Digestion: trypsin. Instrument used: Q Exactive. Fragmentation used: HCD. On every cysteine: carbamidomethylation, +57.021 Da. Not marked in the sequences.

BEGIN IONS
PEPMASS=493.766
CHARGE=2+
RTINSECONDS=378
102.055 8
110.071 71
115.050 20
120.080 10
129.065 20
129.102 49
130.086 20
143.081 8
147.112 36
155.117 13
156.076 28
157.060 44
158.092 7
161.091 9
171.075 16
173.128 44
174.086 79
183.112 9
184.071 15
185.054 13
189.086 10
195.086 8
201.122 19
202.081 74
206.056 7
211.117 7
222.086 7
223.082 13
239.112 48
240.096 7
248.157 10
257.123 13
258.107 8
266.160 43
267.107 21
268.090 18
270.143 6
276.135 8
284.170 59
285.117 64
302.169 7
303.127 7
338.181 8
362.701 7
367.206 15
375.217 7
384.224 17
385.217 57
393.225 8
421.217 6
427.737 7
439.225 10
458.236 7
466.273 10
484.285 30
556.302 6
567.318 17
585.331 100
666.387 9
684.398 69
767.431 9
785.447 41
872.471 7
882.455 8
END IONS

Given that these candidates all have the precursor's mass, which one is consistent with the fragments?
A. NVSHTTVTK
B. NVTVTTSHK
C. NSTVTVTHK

Option C, NSTVTVTHK. Series b and y, matched ions: 3 for A, 3 for B and 11 for C.

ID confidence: 99%
Fragment assignments:
585.331: y5
174.086: a2
202.081: b2
110.071: imm H
684.398: y6
285.117: b3-H2O
284.170: y2
385.217: y3
129.102: y1-H2O
239.112: int TH
173.128: int TV-CO
266.160: y2-H2O
785.447: y7
147.112: y1
484.285: y4
130.086: y1-NH3
201.122: int TV
384.224: y7-H2O++
567.318: y5-H2O
171.075: int ST-H2O
367.206: y3-H2O
184.071: b2-H2O
185.054: b2-NH3
189.086: int ST
439.225: int TVTH
466.273: y4-H2O
767.431: y7-H2O
183.112: int TV-H2O
161.091: int ST-CO
666.387: y6-H2O
393.225: y7++
338.181: int VTH
302.169: int TVT
427.737: y8-H2O++
872.471: y8
211.117: int TH-CO
303.127: b3